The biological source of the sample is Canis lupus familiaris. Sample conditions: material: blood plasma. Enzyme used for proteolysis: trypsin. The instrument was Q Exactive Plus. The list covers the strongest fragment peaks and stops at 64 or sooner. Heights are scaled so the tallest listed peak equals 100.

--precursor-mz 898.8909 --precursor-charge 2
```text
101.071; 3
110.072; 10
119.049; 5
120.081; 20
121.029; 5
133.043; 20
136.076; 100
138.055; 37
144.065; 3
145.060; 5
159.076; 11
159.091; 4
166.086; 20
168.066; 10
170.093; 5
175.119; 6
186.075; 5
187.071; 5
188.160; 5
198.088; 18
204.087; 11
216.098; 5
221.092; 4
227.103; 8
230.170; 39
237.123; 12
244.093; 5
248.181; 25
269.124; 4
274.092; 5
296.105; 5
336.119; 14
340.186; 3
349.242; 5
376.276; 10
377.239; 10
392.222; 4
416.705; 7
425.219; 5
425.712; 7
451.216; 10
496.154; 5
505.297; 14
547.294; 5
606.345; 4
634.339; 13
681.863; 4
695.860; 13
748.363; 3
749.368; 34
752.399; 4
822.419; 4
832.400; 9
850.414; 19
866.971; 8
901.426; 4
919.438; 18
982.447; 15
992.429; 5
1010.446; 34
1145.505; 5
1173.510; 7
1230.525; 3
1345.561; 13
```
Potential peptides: {"[+229.1629]-FQEDTC[+57.0215]YGDAGSAF": "99%"}
Calculated mass: 1795.7562 Da; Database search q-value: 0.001; Neutral mass: 1795.767 Da; Specificity: one end was not made by the enzyme; Order taken from the database: A10-S12
Ions assigned:
```text
101.071; 3 [imm. Q]
110.072; 10 [unassigned]
119.049; 5 [unassigned]
120.081; 20 [imm. F]
121.029; 5 [unassigned]
133.043; 20 [imm. C(cam)]
136.076; 100 [imm. Y]
138.055; 37 [unassigned]
144.065; 3 [unassigned]
145.060; 5 [int(GS)]
159.076; 11 [int(SA)]
159.091; 4 [unassigned]
166.086; 20 [y1]
168.066; 10 [unassigned]
170.093; 5 [unassigned]
175.119; 6 [unassigned]
186.075; 5 [unassigned]
187.071; 5 [int(DA)]
188.160; 5 [unassigned]
198.088; 18 [int(AGS-H2O)]
204.087; 11 [unassigned]
216.098; 5 [int(AGS)]
221.092; 4 [int(YG)]
227.103; 8 [unassigned]
230.170; 39 [intact tag]
237.123; 12 [y2]
244.093; 5 [int(GDA)]
248.181; 25 [unassigned]
269.124; 4 [unassigned]
274.092; 5 [unassigned]
296.105; 5 [unassigned]
336.119; 14 [int(YGD)]
340.186; 3 [unassigned]
349.242; 5 [a1]
376.276; 10 [unassigned]
377.239; 10 [b1]
392.222; 4 [unassigned]
416.705; 7 [unassigned]
425.219; 5 [unassigned]
425.712; 7 [unassigned]
451.216; 10 [unassigned]
496.154; 5 [unassigned]
505.297; 14 [b2]
547.294; 5 [unassigned]
606.345; 4 [a3]
634.339; 13 [b3]
681.863; 4 [unassigned]
695.860; 13 [unassigned]
748.363; 3 [unassigned]
749.368; 34 [b4]
752.399; 4 [unassigned]
822.419; 4 [a5]
832.400; 9 [b5-H2O]
850.414; 19 [b5]
866.971; 8 [unassigned]
901.426; 4 [unassigned]
919.438; 18 [unassigned]
982.447; 15 [a6]
992.429; 5 [b6-H2O]
1010.446; 34 [b6]
1145.505; 5 [unassigned]
1173.510; 7 [b7]
1230.525; 3 [b8]
1345.561; 13 [b9]
```